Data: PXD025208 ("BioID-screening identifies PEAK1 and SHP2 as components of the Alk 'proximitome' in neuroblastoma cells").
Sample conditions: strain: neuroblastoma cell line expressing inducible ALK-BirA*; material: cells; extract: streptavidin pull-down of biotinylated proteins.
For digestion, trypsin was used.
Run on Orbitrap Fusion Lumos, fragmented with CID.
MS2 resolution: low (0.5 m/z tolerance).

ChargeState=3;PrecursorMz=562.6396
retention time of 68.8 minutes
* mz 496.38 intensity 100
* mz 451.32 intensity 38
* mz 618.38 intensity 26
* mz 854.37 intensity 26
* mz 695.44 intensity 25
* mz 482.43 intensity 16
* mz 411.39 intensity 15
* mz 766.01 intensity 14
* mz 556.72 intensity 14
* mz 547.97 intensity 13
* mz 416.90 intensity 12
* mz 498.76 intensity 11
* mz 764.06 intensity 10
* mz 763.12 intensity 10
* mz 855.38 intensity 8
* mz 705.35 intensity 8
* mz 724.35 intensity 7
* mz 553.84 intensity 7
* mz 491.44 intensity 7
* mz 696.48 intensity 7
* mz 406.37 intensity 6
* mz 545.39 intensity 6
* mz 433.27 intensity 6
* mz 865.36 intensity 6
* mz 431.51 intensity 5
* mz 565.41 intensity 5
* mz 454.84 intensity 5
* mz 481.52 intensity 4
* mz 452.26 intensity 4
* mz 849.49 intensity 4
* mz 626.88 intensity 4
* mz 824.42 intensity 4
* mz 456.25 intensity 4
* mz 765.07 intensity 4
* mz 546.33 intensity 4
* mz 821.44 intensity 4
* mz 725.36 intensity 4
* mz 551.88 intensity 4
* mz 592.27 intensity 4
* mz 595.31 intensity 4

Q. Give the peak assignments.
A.
y_1: 451.32
y_3: 695.44
y_4++: 416.90
y_5++: 491.44
y_6++: 547.97
y_8++: 626.88
b_3: 592.27
b_4: 705.35
b_5: 854.37
b_6++: 496.38
y_1-H2O: 433.27
parent-H2O+++: 556.72
y_1 13C: 452.26
y_3 13C: 696.48
b_5 13C: 855.38

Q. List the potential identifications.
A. [TMTpro]-EASIC[Methylthio]HMLK[TMTpro]
Assignment confidence: confident, 99%
Close rivals: none

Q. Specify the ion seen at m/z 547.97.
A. Ion y_6++ is the peak at m/z 547.97: the last 6 residues (ICHMLK), charge 2+.

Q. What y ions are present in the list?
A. y1, y3, y4, y5, y6 and y8.

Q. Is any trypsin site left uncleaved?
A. No missed sites.

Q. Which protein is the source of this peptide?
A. Peripheral plasma membrane protein CASK (CASK, O14936), residues 62 to 70.